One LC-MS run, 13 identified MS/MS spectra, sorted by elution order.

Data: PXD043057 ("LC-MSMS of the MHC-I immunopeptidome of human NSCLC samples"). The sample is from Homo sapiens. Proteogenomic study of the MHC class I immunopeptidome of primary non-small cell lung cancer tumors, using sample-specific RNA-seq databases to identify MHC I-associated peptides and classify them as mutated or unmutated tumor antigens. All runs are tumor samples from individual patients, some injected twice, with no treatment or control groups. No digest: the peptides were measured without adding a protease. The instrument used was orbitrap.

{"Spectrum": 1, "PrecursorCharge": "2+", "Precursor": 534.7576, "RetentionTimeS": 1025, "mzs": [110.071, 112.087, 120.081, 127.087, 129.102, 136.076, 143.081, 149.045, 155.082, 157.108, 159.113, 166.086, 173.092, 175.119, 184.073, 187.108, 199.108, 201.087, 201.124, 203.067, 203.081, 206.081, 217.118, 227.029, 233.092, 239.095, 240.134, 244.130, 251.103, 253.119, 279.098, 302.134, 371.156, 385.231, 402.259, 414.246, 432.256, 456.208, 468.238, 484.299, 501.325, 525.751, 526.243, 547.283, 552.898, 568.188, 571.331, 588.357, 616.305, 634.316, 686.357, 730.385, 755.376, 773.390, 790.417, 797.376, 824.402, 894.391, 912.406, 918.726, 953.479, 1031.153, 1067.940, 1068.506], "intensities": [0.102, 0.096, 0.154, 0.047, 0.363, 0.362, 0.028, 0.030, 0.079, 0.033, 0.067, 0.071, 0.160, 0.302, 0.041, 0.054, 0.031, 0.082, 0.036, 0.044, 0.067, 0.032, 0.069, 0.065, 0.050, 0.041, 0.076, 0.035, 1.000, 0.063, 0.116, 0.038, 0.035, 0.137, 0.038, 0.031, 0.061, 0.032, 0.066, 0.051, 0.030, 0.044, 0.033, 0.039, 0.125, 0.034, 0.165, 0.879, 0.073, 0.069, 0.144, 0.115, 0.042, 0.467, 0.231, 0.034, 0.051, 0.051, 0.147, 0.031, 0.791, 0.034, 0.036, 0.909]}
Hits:
1) DYSDSVARR (high, 99%)
PTMs: none; Elemental formula: C43H69N15O17; Precursor error: +1.0 ppm; From protein: Transmembrane anterior posterior transformation protein 1 homolog (TAPT1, Q6NXT6); Protein's organism: Homo sapiens
Fragment ions:
175.119: y1 +R
402.259: y3 +AR
501.325: y4 +V
588.357: y5 +S
790.417: y7 +SD
953.479: y8 +Y
279.098: b2 +DY
568.188: b5 +SDS
894.391: b8 +VAR
157.108: y1-18
385.231: y3-17
484.299: y4-17
571.331: y5-17
686.357: y6-17
773.390: y7-17
468.238: y8-18^2
251.103: a2
525.751: prec-18^2
526.243: prec-17^2
1068.506: prec
159.113: int(SV-28)
187.108: int(SV)
203.067: int(SD)
302.134: int(DSV)
414.246: int(SVAR)
112.087: immonium R-17
136.076: immonium Y

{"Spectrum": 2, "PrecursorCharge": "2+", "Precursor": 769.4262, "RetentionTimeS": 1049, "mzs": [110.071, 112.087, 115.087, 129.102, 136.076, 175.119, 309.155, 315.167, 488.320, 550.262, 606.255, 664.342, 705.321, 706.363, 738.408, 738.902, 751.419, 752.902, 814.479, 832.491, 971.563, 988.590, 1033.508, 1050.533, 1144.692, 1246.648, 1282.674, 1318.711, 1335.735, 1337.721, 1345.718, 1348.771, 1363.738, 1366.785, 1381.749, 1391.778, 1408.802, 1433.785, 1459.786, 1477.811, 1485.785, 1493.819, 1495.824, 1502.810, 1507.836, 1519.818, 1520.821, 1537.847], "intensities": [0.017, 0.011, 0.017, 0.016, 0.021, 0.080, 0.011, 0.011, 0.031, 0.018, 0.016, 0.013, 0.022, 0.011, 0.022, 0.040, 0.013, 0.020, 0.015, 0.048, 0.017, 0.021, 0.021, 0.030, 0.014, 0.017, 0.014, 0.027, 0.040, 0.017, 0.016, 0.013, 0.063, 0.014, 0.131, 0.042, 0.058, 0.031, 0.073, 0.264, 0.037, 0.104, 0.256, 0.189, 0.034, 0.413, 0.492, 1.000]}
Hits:
1) ETYRRSKEITVR (fairly high, 90%)
PTMs: none; Elemental formula: C65H112N22O21; Precursor error: +0.4 ppm; From protein: Probable ATP-dependent RNA helicase DDX5 (DDX5, P17844); Protein's organism: Homo sapiens
Fragment ions:
175.119: y1 +R
488.320: y4 +ITV
832.491: y7 +SKE
988.590: y8 +R
1144.692: y9 +R
1408.802: y11 +TY
550.262: b4
706.363: b5 +R
1050.533: b8 +SKE
1363.738: b11 +ITV
814.479: y7-18
971.563: y8-17
1391.778: y11-17
1033.508: b8-17
1246.648: b10-18
1345.718: b11-18
1335.735: a11
1537.847: prec
112.087: immonium R-17
136.076: immonium Y

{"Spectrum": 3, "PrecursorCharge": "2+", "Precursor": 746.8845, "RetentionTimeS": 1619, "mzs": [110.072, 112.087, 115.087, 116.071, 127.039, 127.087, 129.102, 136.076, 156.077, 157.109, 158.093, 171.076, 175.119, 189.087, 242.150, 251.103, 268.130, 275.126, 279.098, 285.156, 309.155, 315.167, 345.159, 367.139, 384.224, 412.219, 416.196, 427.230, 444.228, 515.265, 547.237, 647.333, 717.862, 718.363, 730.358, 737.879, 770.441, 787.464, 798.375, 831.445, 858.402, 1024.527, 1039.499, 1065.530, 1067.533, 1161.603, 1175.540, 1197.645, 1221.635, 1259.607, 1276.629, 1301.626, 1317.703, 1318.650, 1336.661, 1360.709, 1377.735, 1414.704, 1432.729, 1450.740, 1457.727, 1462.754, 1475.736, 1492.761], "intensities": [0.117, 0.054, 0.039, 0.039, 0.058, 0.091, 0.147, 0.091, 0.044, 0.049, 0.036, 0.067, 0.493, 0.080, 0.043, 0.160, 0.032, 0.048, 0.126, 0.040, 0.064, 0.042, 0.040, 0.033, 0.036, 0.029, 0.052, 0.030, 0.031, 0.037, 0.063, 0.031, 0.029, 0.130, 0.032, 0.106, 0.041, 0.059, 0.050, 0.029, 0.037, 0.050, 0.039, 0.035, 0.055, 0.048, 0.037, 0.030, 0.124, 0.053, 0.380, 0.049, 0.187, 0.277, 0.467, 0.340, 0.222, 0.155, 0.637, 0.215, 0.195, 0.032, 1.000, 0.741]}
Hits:
1) DYLNAESRVNRR (fairly high, 90%)
PTMs: none; Elemental formula: C61H101N23O21; Precursor error: +0.1 ppm; From protein: Septin-7 (SEPTIN7, Q16181); Protein's organism: Homo sapiens
Fragment ions:
175.119: y1 +R
787.464: y6
1377.735: y11
279.098: b2 +DY
1318.650: b11
157.109: y1-18
158.093: y1-17
770.441: y6-17
1197.645: y10-17
1360.709: y11-17
1301.626: b11-17
251.103: a2
737.879: prec-18^2
1492.761: prec
112.087: immonium R-17
136.076: immonium Y

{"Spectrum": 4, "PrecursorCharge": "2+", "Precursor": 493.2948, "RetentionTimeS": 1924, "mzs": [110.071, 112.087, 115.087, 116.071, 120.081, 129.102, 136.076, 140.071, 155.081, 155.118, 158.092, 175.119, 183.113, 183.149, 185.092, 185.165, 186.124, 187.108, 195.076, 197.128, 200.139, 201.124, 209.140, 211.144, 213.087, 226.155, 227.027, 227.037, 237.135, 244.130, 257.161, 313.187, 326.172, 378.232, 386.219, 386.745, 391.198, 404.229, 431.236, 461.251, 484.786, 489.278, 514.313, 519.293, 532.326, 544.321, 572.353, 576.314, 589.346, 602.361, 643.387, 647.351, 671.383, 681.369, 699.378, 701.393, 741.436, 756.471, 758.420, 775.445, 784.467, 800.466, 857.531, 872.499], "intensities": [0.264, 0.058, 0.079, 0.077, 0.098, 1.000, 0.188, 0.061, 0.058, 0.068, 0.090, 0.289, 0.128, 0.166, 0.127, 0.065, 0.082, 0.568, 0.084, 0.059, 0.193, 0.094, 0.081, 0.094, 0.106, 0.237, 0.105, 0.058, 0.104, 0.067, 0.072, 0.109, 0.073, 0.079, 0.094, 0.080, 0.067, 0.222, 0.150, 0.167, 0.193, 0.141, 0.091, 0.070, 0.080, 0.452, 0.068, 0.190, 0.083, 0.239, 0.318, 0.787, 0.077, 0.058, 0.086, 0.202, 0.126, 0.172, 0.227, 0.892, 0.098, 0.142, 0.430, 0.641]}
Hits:
1) LPKAGKFGPA (high, 99%)
PTMs: none; Elemental formula: C47H76N12O11; Precursor error: -0.6 ppm; From protein: Cyclic GMP-AMP synthase (CGAS, Q8N884); Protein's organism: Homo sapiens
Fragment ions:
187.108: y2 +PA
244.130: y3 +G
391.198: y4 +F
519.293: y5 +K
576.314: y6 +G
647.351: y7 +A
775.445: y8 +K
872.499: y9 +P
211.144: b2 +LP
758.420: y8-17
183.149: a2
484.786: prec-17^2
257.161: int(KAG)
404.229: int(AGKF)
120.081: immonium F

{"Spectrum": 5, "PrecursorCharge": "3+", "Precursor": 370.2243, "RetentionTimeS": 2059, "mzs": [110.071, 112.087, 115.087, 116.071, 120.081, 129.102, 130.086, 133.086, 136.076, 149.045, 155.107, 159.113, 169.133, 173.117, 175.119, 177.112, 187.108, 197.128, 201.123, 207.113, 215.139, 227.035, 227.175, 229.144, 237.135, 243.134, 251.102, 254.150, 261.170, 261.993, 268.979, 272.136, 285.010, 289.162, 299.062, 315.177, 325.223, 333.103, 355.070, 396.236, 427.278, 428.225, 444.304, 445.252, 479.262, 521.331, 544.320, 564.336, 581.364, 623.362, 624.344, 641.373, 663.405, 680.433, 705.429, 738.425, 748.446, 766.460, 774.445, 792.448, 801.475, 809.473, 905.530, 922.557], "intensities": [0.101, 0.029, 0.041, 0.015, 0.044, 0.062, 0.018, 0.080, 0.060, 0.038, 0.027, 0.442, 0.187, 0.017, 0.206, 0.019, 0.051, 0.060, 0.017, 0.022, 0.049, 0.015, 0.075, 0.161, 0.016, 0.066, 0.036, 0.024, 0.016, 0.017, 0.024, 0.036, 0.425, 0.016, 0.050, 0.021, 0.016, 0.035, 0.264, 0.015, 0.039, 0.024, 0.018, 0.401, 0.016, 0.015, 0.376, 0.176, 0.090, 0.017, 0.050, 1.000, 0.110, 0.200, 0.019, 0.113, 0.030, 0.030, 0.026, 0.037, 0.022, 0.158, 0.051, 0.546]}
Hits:
1) SVLEVHIRR (high, 99%)
PTMs: none; Elemental formula: C48H85N17O13; Precursor error: -0.2 ppm; From protein: Intermembrane lipid transfer protein VPS13C (VPS13C, Q709C8); Protein's organism: Homo sapiens
Fragment ions:
175.119: y1 +R
444.304: y3 +IR
581.364: y4 +H
680.433: y5 +V
809.473: y6 +E
922.557: y7 +L
187.108: b2 +SV
427.278: y3-17
564.336: y4-17
663.405: y5-17
792.448: y6-17
396.236: y6-18^2
905.530: y7-17
159.113: a2
479.262: int(LEVH)
110.071: immonium H
112.087: immonium R-17

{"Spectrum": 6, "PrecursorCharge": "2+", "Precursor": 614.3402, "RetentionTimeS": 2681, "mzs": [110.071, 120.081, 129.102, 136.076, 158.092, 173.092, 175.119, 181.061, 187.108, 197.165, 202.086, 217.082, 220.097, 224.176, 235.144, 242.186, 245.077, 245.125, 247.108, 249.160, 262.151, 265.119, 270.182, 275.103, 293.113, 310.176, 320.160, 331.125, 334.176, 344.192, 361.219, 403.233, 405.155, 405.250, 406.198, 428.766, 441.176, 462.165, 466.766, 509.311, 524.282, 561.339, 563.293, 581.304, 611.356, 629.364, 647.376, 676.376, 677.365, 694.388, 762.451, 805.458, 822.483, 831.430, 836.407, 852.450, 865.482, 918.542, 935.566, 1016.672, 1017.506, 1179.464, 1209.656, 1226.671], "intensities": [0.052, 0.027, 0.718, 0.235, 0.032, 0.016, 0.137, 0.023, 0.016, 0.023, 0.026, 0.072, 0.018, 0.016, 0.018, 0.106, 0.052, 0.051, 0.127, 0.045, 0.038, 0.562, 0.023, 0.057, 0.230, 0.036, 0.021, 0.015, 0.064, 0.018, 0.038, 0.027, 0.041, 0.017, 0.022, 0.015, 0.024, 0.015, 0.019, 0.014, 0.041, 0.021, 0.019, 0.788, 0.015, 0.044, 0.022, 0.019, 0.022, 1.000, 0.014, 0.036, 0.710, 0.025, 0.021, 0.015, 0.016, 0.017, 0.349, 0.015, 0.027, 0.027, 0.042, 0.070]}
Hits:
1) EYLKLGYVSR (high, 99%)
PTMs: none; Elemental formula: C57H90N14O16; Precursor error: -0.1 ppm; From protein: Eukaryotic translation initiation factor 3 subunit D (EIF3D, O15371); Protein's organism: Homo sapiens
Fragment ions:
175.119: y1 +R
262.151: y2 +S
361.219: y3 +V
524.282: y4 +Y
581.304: y5 +G
694.388: y6 +L
822.483: y7 +K
935.566: y8 +L
293.113: b2 +EY
406.198: b3 +L
647.376: b5 +KL
158.092: y1-17
245.125: y2-17
344.192: y3-17
563.293: y5-18
676.376: y6-18
677.365: y6-17
805.458: y7-17
403.233: y7-17^2
918.542: y8-17
275.103: b2-18
629.364: b5-18
265.119: a2
187.108: int(VS)
242.186: int(LK)
320.160: int(GYV)
334.176: int(LGY)
405.250: int(YLK)
136.076: immonium Y

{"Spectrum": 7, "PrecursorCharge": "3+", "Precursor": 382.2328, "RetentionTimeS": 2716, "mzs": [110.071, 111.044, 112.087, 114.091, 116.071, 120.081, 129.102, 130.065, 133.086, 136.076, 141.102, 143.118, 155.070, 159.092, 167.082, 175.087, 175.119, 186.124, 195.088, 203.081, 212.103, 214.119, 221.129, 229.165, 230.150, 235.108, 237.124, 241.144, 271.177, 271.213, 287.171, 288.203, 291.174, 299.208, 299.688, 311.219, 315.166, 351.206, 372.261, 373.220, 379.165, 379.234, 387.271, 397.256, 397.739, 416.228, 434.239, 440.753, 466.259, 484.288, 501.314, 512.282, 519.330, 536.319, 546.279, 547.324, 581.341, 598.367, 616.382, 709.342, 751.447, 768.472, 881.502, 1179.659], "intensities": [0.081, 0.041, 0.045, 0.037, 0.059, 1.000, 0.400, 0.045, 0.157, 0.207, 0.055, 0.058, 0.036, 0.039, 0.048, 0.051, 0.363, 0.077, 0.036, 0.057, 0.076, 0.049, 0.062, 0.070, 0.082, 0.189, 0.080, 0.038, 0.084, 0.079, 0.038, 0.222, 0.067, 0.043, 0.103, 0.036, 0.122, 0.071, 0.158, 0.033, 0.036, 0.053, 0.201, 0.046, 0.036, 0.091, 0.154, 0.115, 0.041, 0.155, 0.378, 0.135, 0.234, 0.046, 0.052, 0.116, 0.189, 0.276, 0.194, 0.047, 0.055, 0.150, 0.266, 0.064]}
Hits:
1) FTKGIPNVLR (high, 99%)
PTMs: none; Elemental formula: C53H89N15O13; Precursor error: +0.1 ppm; From protein: Cytochrome b-c1 complex subunit 8 (UQCRQ, O14949); Protein's organism: Homo sapiens
Fragment ions:
175.119: y1 +R
288.203: y2 +L
387.271: y3 +V
501.314: y4 +N
598.367: y5 +P
299.688: y5^2
768.472: y7 +GI
434.239: b4
547.324: b5 +I
271.177: y2-17
484.288: y4-17
581.341: y5-17
291.174: y5-17^2
751.447: y7-17
416.228: b4-18
221.129: a2
519.330: a5
186.124: int(KG)
212.103: int(PN)
214.119: int(NV)
230.150: int(TK)
287.171: int(TKG)
299.208: int(KGI)
112.087: immonium R-17
120.081: immonium F

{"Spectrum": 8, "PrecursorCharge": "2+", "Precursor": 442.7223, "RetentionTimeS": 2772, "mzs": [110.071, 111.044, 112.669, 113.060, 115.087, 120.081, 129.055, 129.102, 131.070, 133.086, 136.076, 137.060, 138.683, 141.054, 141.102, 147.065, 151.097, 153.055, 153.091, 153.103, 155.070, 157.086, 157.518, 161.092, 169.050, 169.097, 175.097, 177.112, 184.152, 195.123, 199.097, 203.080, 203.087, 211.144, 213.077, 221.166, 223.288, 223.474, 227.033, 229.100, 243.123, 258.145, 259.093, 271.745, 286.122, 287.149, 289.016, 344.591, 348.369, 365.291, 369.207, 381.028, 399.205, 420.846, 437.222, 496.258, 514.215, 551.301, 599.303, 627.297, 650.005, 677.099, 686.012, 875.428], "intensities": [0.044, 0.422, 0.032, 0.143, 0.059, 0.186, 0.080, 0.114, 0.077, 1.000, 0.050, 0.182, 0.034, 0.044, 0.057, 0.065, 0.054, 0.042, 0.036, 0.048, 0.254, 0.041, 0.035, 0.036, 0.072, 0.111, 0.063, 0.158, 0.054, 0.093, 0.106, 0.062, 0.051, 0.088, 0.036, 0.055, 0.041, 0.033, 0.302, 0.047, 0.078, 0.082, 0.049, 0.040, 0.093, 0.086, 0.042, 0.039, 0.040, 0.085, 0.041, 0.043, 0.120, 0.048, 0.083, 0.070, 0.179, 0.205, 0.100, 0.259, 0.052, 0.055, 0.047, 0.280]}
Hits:
1) IPMGPMPAA (fairly high, 90%)
PTMs: none; Elemental formula: C39H65N9O10S2; Precursor error: +0.5 ppm; From protein: Synergin gamma (SYNRG, Q9UMZ2); Protein's organism: Homo sapiens
Fragment ions:
161.092: y2 +AA
258.145: y3 +P
211.144: b2 +IP
399.205: b4 +MG
496.258: b5 +P
627.297: b6 +M
599.303: a6

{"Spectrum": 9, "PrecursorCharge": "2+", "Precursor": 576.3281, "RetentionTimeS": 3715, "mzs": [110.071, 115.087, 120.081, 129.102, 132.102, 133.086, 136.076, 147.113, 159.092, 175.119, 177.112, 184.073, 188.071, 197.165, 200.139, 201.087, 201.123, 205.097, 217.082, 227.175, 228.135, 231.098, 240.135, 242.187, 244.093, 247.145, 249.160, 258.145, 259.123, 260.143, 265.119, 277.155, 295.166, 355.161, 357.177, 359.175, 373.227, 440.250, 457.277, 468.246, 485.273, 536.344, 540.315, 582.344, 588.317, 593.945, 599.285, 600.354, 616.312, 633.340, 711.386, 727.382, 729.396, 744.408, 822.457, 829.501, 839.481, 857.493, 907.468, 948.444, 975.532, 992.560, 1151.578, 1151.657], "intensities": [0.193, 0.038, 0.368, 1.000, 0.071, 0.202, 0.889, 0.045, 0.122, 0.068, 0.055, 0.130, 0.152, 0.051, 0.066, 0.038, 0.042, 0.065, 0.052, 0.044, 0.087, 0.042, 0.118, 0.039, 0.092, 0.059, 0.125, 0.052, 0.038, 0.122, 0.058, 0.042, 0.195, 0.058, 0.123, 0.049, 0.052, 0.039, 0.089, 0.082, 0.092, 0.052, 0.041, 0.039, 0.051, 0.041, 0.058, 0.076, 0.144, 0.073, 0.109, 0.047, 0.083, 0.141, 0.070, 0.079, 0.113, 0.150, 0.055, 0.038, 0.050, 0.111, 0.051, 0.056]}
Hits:
1) KENIMKLYL (high, 99%)
PTMs: none; Elemental formula: C53H90N12O14S; Precursor error: -0.3 ppm; From protein: TRPM8 channel-associated factor 1 (TCAF1, Q9Y4C2); Protein's organism: Homo sapiens
Fragment ions:
132.102: y1 +L
295.166: y2 +Y
536.344: y4 +KL
258.145: b2 +KE
485.273: b4 +NI
616.312: b5 +M
744.408: b6 +K
857.493: b7 +L
277.155: y2-18
240.135: b2-18
355.161: b3-17
468.246: b4-17
599.285: b5-17
727.382: b6-17
839.481: b7-18
457.277: a4
588.317: a5
829.501: a7
1151.657: prec
357.177: int(ENI)
359.175: int(NIM)
373.227: int(IMK)
136.076: immonium Y

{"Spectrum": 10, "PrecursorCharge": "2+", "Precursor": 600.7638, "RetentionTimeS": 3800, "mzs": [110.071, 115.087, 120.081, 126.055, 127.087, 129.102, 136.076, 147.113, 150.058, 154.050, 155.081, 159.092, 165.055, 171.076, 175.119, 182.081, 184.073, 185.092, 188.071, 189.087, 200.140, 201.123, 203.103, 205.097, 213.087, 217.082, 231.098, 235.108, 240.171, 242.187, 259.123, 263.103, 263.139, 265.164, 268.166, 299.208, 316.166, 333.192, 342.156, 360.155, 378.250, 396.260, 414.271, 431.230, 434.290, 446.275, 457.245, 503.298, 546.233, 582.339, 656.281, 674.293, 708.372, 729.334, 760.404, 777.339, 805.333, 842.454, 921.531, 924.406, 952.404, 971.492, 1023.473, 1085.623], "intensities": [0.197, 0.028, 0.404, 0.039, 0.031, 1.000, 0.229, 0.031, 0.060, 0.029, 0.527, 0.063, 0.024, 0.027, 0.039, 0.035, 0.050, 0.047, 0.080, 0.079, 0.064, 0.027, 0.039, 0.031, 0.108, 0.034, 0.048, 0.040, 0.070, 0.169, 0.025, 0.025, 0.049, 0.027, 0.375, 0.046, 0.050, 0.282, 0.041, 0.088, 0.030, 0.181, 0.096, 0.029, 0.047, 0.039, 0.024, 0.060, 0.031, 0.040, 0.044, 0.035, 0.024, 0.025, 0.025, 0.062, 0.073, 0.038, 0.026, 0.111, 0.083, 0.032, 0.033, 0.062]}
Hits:
1) EEMRQMFVM (fairly high, 90%)
PTMs: none; Elemental formula: C50H81N13O15S3; Precursor error: -0.6 ppm; From protein: Septin-11 (SEPTIN11, Q9NVA2); Protein's organism: Homo sapiens
Fragment ions:
150.058: y1 +M
546.233: b4
674.293: b5 +Q
805.333: b6 +M
952.404: b7 +F
656.281: b5-18
231.098: a2
777.339: a6
924.406: a7
120.081: immonium F

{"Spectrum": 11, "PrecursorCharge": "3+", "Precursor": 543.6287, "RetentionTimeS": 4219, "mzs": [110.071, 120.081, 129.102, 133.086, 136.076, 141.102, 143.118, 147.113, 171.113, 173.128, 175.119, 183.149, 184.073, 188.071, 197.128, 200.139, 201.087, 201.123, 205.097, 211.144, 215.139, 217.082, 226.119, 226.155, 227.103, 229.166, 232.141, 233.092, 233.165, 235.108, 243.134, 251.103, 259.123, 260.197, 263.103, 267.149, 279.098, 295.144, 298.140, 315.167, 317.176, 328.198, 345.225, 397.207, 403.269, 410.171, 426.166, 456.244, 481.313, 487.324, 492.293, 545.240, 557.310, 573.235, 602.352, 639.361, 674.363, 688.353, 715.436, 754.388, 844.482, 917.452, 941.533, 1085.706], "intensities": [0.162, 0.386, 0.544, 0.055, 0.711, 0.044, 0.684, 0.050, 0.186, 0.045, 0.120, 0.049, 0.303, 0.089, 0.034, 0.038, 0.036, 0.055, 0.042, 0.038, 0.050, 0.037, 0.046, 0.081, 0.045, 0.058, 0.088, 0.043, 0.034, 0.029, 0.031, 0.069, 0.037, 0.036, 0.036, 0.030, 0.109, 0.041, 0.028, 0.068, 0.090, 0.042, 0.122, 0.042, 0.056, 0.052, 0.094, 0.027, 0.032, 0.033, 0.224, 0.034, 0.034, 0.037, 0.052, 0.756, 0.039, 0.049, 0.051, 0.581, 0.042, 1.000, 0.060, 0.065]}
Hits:
1) MPKISMPEIDLNLK (fairly high, 90%)
PTMs: none; Elemental formula: C72H125N17O21S2; Precursor error: -2.1 ppm; From protein: Neuroblast differentiation-associated protein AHNAK (AHNAK, Q09666); Protein's organism: Homo sapiens
Fragment ions:
147.113: y1 +K
260.197: y2 +L
487.324: y4 +LN
602.352: y5 +D
715.436: y6 +I
844.482: y7 +E
941.533: y8 +P
557.310: b5
688.353: b6 +M
129.102: y1-18
Probable second peptide in the scan: AVYDFFIGR/2 at m/z 544.28, with b2 171.113, y1 175.119, y2 232.141, y3 345.225, y4 492.293, y5 639.361, y6 754.388, y7 917.452

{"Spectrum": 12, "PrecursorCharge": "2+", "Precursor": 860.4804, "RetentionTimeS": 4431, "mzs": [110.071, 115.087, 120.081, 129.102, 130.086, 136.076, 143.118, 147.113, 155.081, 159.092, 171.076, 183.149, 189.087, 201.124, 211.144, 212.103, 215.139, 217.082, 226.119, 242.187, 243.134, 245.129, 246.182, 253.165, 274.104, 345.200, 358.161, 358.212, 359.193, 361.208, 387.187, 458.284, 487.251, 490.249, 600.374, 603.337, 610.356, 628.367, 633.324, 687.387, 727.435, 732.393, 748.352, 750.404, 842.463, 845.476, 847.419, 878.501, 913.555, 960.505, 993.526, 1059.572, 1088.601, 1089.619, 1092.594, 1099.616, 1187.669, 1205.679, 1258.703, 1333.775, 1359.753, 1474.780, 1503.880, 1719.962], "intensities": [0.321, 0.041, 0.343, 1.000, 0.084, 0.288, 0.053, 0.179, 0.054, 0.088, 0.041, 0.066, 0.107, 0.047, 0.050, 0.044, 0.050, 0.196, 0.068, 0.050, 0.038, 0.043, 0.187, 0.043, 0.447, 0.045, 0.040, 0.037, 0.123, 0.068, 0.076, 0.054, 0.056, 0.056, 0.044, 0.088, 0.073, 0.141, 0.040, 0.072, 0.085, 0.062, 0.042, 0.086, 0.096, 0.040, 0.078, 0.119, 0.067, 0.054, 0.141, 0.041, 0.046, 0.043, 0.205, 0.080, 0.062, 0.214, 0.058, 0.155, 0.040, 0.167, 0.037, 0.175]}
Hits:
1) SEGLKLVDKFLEDVK (high, 99%)
PTMs: none; Elemental formula: C78H130N18O25; Precursor error: +0.5 ppm; From protein: Alpha-1-antitrypsin (SERPINA1, P01009); Protein's organism: Homo sapiens
Fragment ions:
147.113: y1 +K
246.182: y2 +V
361.208: y3 +D
490.249: y4 +E
603.337: y5 +L
750.404: y6 +F
878.501: y7 +K
993.526: y8 +D
1092.594: y9 +V
1205.679: y10 +L
1333.775: y11 +K
1503.880: y13 +GL
217.082: b2 +SE
274.104: b3 +G
387.187: b4 +L
628.367: b6 +KL
727.435: b7 +V
842.463: b8 +D
1359.753: b12
1474.780: b13 +D
129.102: y1-18
130.086: y1-17
732.393: y6-18
1187.669: y10-18
610.356: b6-18
1099.616: b10-18
189.087: a2
359.193: a4
600.374: a6
1719.962: prec
215.139: int(LE-28)
242.187: int(LK)
243.134: int(LE)
358.161: int(LED)
120.081: immonium F

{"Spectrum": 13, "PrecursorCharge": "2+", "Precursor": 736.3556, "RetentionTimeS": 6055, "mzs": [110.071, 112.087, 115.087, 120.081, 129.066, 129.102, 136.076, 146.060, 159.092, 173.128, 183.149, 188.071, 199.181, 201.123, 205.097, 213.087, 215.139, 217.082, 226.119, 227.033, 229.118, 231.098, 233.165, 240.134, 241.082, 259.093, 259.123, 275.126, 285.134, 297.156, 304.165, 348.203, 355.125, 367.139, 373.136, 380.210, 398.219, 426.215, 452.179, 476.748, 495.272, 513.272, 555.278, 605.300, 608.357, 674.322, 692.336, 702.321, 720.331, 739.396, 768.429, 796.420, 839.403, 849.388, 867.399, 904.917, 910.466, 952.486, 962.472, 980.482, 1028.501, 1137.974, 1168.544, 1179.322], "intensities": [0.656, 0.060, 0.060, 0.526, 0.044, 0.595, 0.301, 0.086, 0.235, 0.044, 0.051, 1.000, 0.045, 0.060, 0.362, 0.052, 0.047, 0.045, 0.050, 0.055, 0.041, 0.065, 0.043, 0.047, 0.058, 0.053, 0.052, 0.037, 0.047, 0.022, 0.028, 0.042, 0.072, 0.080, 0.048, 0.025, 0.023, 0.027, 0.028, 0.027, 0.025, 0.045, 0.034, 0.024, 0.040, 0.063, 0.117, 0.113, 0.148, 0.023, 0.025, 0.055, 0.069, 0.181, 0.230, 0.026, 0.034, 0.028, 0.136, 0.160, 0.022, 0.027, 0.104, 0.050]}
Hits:
1) EENPLHFLMGVW (high, 99%)
PTMs: none; Elemental formula: C69H98N16O18S; Precursor error: +0.1 ppm; From protein: Cytosolic phospholipase A2 (PLA2G4A, P47712); Protein's organism: Homo sapiens
Fragment ions:
205.097: y1 +W
304.165: y2 +V
259.093: b2 +EE
373.136: b3 +N
720.331: b6 +PLH
867.399: b7 +F
980.482: b8 +L
1168.544: b10 +MG
241.082: b2-18
355.125: b3-18
452.179: b4-18
702.321: b6-18
849.388: b7-18
962.472: b8-18
231.098: a2
692.336: a6
839.403: a7
952.486: a8
285.134: int(HF)
348.203: int(PLH)
398.219: int(LHF)
495.272: int(PLHF)
608.357: int(PLHFL)
739.396: int(PLHFLM)
110.071: immonium H
120.081: immonium F
159.092: immonium W